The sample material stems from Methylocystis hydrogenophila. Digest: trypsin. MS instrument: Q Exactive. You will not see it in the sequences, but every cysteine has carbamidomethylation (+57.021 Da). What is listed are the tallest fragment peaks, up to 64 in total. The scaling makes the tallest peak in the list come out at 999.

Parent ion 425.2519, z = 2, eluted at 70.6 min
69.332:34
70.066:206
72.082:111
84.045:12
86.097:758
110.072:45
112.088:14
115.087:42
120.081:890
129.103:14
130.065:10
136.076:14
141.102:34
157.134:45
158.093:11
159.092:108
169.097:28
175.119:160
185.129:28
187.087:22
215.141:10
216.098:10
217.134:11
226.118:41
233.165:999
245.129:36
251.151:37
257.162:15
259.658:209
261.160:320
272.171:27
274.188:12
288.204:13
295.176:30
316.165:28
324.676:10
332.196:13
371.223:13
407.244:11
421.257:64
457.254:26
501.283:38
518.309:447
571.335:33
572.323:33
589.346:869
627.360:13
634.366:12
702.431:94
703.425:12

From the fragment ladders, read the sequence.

Precursor m/z = 425.2519, charge = 2+, neutral mass = 848.489 Da.

y ladder from the C-terminus, baseline water + proton = 19.018:
y1 175.119: +156.101 = R
y2 274.188: +99.069 = V
y3 421.257: +147.069 = F
y4 518.309: +97.052 = P
y5 589.346: +71.037 = A
y6 702.431: +113.085 = L/I
Last y ion to whole peptide (MH+): 147.07 = F

From the N-terminus, the b series, with one proton (1.007) as its origin:
b2 261.160: +260.153 = a gap that could be F + L/I
b3 332.196: +71.036 = A

Assigned peptide FIAPFVR, theoretical mass 848.491 Da. The masses do not tell L from I, so that choice is not read from the ladders.

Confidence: 0.99
Matched peaks: 70.066: imm. P; 72.082: imm. V; 86.097: imm. L/I; 112.088: imm. R-NH3; 120.081: imm. F; 141.102: internal AP-CO; 157.134: internal IA-CO; 158.093: y1-NH3+; 169.097: internal AP; 175.119: y1+; 185.129: internal IA; 217.134: internal PF-CO; 233.165: a2+; 245.129: internal PF; 257.162: y2-NH3+; 259.658: y4++; 261.160: b2+; 274.188: y2+; 295.176: y5++; 316.165: internal APF; 332.196: b3+; 421.257: y3+; 501.283: y4-NH3+; 518.309: y4+; 572.323: y5-NH3+; 589.346: y5+; 702.431: y6+